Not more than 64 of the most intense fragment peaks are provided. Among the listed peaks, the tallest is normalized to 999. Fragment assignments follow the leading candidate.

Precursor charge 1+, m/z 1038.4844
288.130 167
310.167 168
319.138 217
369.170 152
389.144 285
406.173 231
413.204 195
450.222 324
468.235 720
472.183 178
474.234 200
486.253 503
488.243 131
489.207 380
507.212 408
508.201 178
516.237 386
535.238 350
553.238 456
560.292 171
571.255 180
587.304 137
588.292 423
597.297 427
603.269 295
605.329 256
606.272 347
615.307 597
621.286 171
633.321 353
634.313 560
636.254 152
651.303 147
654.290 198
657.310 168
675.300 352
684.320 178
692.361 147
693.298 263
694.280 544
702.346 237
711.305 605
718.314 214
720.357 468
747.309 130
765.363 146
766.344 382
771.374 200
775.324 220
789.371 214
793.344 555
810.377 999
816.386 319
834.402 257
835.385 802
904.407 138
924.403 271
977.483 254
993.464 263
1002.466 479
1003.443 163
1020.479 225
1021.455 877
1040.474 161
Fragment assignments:
| m/z | ion |
|---|---|
| 319.138 | y2 |
| 406.173 | y3 |
| 553.238 | y4 |
| 654.290 | y5 |
| 711.305 | y6 |
| 810.377 | y7 |
| 486.253 | b5 |
| 633.321 | b6 |
| 720.357 | b7 |
| 834.402 | b8 |
| 535.238 | y4-H2O |
| 693.298 | y6-H2O |
| 694.280 | y6-NH3 |
| 793.344 | y7-NH3 |
| 468.235 | b5-H2O |
| 615.307 | b6-H2O |
| 702.346 | b7-H2O |
| 816.386 | b8-H2O |
| 605.329 | a6 |
| 692.361 | a7 |
| 1020.479 | prec-H2O |
| 1021.455 | prec-NH3 |
Peptide matches:
#1 EVVGTFSNW (prob. 0.99)
PTMs: none
Elemental formula: C48H67N11O15
Mass error: -4.5 ppm

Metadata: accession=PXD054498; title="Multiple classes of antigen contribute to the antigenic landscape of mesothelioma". The sample was obtained from Homo sapiens. Sample details: material: pleural effusion cells; clinical group: epithelioid malignant pleural mesothelioma; extract: HLA class I peptides (W6/32 immunoprecipitation). Note that the peptides were measured with no protease digestion. Data were collected on Bruker Daltonics timsTOF series.